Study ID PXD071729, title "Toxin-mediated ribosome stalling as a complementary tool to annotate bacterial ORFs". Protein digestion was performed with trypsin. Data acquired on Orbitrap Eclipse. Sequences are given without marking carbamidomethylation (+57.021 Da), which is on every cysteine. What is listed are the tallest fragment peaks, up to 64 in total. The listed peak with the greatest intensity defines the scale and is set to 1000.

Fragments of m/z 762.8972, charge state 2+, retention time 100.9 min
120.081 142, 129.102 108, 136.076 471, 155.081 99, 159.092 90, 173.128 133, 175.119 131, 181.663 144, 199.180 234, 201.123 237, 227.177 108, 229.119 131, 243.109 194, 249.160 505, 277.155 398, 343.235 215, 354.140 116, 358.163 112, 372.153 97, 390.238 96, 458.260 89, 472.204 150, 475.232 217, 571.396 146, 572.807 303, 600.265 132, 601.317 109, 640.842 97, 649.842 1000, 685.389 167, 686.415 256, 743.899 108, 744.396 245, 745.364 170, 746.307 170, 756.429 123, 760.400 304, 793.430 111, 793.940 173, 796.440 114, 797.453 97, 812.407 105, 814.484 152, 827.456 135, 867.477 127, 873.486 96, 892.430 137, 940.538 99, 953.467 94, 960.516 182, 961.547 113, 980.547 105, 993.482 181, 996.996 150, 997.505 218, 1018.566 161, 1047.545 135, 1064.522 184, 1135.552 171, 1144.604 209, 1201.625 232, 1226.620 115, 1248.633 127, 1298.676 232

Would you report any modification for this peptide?
No.

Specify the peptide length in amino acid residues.
The peptide has 14 residues.

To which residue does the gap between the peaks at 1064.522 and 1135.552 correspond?
Between the peaks lies a gap of 71.030, matching alanine (A), for which the residue mass is 71.037.

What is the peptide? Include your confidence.
1. YLLAATFGNVHGVY 0.99

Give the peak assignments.
120.081 -> imm(F) | 136.076 -> imm(Y) | 249.160 -> a2 | 277.155 -> b2 | 390.238 -> b3 | 475.232 -> y4 | 745.364 -> y7 | 892.430 -> y8 | 993.482 -> y9 | 1064.522 -> y10 | 1135.552 -> y11 | 1226.620 -> b12-H2O | 1248.633 -> y12

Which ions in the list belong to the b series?
b2 and b3.

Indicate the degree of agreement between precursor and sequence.
Calculated m/z 762.8959 implies an error of +1.7 ppm.